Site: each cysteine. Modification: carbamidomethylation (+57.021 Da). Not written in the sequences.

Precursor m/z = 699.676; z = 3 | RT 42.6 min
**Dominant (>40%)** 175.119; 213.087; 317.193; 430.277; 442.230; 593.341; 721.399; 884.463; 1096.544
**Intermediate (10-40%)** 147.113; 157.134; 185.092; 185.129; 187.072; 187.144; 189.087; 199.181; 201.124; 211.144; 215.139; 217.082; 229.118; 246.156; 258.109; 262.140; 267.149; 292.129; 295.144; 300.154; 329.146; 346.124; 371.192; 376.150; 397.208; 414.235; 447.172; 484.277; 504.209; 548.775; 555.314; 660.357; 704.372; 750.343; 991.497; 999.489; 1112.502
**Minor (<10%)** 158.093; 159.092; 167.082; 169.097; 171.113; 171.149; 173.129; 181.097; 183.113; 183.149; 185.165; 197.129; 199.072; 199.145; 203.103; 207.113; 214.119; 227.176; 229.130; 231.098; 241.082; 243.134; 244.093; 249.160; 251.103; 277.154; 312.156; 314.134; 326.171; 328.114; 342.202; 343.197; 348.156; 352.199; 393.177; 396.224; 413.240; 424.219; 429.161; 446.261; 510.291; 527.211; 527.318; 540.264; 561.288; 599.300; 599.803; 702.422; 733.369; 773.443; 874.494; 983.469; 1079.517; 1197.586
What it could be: {"AAADLISEETPDYQYLAAR": "almost certain"}
Mods: none | Chemical formula: C92H141N23O33 | Matched intensity: 73% | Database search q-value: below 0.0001 | Protein match: Ribonucleoside-diphosphate reductase (nrdA, B6EN43) | Position in protein: 65-83 | Organism: Aliivibrio salmonicida | Order taken from the database: S7-E9
Interpreted peaks:
ion	m/z
y1	175.119
y2	246.156
y3	317.193
y4	430.277
y5	593.341
y6	721.399
y7	884.463
y8	999.489
y9	1096.544
y9²⁺	548.775
y10	1197.586
y10²⁺	599.300
b3	214.119
b4	329.146
b5	442.230
b6	555.314
y1-NH3	158.093
y2-NH3	229.130
y6-NH3	704.372
y9-NH3	1079.517
y9-NH3²⁺	540.264
b5-H2O	424.219
b10-H2O	983.469
a5	414.235
a6	527.318
int. LA-CO	157.134
int. IS-CO	173.129
int. IS-H2O	183.113
int. PD-CO	185.092
int. LA	185.129
int. AD	187.072
int. SE-CO	189.087
int. SE-H2O	199.072
int. LI-CO	199.181
int. IS	201.124
int. ET-CO	203.103
int. PD	213.087
int. SE	217.082
int. LI	227.176
int. DL	229.118
int. ET	231.098
int. YL-CO	249.160
int. AAD	258.109
int. YL	277.154
int. YQ	292.129
int. ADL	300.154
int. TPD	314.134
int. SEE-H2O	328.114
int. DLI	342.202
int. SEE	346.124
int. AADL	371.192
int. PDY	376.150
int. ADLI	413.240
int. SEET	447.172
int. PDYQ	504.209
y10²⁺ isotope	599.803

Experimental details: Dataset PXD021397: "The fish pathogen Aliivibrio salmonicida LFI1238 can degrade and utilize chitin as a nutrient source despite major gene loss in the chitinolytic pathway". Species sampled: Aliivibrio salmonicida LFI1238. Conditions of this sample: strain: LFI1238; medium: minimal medium with 1% beta-chitin as sole carbon source; time: mid-exponential phase. Proteolysis was carried out with trypsin. MS instrument: Q Exactive | fragmentation: HCD.